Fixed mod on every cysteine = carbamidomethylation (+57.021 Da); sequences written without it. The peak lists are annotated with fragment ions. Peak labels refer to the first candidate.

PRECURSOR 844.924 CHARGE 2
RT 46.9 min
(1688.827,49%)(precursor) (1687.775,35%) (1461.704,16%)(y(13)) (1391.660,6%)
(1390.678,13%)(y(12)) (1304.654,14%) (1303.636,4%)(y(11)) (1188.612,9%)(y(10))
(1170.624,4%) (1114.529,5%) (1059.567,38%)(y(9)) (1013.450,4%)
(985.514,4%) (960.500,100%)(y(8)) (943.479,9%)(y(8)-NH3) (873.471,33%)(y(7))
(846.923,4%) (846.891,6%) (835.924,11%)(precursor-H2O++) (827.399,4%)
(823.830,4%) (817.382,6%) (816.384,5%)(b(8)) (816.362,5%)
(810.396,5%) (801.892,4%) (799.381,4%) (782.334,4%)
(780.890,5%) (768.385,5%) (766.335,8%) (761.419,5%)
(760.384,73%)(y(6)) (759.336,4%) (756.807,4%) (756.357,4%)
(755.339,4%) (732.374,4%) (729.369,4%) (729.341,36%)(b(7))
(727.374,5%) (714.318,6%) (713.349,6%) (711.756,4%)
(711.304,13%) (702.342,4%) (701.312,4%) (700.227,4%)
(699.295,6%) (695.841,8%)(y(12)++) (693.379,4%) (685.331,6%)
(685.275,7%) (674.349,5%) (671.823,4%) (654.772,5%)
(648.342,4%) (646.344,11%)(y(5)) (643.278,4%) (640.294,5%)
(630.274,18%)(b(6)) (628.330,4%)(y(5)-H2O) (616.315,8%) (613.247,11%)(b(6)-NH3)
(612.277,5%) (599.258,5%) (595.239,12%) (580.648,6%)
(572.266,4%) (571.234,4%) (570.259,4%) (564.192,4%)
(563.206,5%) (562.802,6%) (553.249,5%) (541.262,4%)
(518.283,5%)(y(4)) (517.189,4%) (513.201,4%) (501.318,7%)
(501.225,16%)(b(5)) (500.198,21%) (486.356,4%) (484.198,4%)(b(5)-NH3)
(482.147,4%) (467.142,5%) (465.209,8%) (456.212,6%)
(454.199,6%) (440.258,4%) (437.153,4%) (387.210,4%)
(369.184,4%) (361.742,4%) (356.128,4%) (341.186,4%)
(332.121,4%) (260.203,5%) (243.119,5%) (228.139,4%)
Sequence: LNASDEVSINQEEIK (confidence 0.99)
Molecular formula: C70H117N19O29 | Monoisotopic mass: 1687.8265 Da | Explained intensity: 51% | Bond coverage: 10 of 14

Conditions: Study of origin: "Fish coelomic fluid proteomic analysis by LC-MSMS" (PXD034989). Digestion protease: trypsin. Data were collected on timsTOF Pro.